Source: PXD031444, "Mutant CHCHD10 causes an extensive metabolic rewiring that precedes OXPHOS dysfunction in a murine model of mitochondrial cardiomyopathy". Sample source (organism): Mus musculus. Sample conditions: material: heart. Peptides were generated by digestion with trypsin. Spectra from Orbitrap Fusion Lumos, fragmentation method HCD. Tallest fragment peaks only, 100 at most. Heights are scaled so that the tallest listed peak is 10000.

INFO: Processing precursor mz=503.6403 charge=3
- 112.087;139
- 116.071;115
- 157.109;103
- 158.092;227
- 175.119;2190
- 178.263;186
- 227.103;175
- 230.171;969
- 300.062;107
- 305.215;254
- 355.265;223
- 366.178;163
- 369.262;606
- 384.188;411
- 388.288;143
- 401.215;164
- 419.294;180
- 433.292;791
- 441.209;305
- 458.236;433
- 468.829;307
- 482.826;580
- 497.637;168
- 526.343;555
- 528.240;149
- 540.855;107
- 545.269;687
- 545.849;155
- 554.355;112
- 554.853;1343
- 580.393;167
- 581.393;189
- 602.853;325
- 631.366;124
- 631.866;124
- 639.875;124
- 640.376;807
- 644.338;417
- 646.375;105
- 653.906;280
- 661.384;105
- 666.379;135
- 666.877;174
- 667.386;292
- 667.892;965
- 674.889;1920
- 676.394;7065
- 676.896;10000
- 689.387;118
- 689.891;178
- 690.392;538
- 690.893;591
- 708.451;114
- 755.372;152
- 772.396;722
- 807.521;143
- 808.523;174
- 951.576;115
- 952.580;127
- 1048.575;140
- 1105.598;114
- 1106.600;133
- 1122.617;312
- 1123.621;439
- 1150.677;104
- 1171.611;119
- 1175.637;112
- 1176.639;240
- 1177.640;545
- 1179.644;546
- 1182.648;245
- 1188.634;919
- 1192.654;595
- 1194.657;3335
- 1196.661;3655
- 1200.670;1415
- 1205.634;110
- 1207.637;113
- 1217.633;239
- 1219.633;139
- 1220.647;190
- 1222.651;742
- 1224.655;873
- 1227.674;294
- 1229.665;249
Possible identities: {"[TMTpro]-K[TMTpro]QVSGPER": "very strong"}
Molecular formula: C53[13C]14H115N15[15N]4O19; Matched intensity: 19%; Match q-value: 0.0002; Taxon: Mus musculus; Order not shown by the fragments: P6-E7
Annotation: y(1) = 175.119, b(5)++ = 554.853, b(2)++ = 433.292, y(7) = 772.396, y(5) = 545.269, b(1)++ = 369.262, b(3)++ = 482.826, b(4)++ = 526.343, y(4) = 458.236, y(6) = 644.338, y(3)-NH3 = 384.188, y(4)-NH3 = 441.209, cleaved tag = 305.215, y(1)-NH3 = 158.092, parent-H2O+++ = 497.637, y(3) = 401.215, b(5)-H2O++ = 545.849, y(7)-NH3 = 755.372, y(5)-NH3 = 528.240, imm R-NH3 = 112.087, y(1)-H2O = 157.109